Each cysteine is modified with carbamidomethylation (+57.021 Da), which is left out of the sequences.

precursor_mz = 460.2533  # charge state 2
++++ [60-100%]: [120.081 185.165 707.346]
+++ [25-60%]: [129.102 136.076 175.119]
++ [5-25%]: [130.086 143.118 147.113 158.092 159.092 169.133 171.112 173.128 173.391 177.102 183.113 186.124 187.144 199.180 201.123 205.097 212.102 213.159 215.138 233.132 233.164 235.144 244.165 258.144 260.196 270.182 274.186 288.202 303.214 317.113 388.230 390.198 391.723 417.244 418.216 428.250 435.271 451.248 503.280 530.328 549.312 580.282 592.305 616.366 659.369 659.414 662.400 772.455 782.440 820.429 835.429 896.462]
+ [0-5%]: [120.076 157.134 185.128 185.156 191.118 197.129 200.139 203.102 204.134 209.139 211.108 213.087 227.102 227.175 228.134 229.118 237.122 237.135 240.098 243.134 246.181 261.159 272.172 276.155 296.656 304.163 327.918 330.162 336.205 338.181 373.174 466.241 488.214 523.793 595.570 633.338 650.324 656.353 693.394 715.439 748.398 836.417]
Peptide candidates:
1. VIGFDNVR | 99%
Modified residues: none | Error: -0.3 ppm | Share of listed intensity explained: 37% | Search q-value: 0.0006 | Residues whose order the peaks leave open: none
Assignments: 707.346 = y(6); 120.081 = Imm-F; 185.165 = a(2); 175.119 = y(1); 388.230 = y(3); 213.159 = b(2); 451.248 = p-H2O(2+); 820.429 = y(7); 417.244 = b(4); 158.092 = y(1)-NH3; 270.182 = b(3); 274.186 = y(2); 650.324 = y(5)

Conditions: The sample: organism: human gut microbiota; material: fecal microbes (stool). For digestion, trypsin was used. Acquisition details: instrument Orbitrap Fusion, fragmentation HCD.